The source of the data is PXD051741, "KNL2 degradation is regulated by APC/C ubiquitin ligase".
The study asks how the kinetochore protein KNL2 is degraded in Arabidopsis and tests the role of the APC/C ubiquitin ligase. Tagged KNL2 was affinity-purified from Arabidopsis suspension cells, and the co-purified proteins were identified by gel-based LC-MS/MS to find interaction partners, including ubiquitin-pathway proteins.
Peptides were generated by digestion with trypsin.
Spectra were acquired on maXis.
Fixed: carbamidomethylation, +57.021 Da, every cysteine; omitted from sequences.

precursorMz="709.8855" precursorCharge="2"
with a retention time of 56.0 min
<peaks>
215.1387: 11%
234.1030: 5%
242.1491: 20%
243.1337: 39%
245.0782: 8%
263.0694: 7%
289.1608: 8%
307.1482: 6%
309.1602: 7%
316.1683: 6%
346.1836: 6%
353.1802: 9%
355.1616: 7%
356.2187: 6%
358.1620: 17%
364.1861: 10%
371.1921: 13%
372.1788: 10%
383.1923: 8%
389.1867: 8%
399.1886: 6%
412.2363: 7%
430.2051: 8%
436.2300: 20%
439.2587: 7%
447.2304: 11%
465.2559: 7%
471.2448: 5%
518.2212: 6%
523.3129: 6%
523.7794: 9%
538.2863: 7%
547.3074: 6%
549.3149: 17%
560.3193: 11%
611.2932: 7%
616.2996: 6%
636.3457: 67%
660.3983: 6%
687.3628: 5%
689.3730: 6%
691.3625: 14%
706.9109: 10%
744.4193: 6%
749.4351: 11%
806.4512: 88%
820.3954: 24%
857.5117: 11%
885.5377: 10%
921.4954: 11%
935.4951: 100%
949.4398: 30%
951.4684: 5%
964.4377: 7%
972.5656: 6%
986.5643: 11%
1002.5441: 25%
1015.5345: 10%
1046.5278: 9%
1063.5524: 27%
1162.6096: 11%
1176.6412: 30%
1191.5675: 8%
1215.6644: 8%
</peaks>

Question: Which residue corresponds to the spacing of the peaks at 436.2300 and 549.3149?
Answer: The gap equals 113.0849 and corresponds to leucine or isoleucine (L/I), which has a residue mass of 113.0841.

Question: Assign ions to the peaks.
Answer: 215.1387 [a2]; 242.1491 [LQ internal]; 243.1337 [b2]; 289.1608 [y2]; 353.1802 [ELQ-H2O internal]; 356.2187 [b3]; 371.1921 [ELQ internal]; 436.2300 [y3]; 549.3149 [y4]; 636.3457 [y5]; 749.4351 [y6]; 806.4512 [y7]; 935.4951 [y8]; 1046.5278 [y9-NH3]; 1063.5524 [y9]; 1176.6412 [y10]

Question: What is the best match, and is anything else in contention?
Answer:
  LELQEGISLFNR: 0.99

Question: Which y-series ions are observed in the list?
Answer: y2, y3, y4, y5, y6, y7, y8, y9 and y10.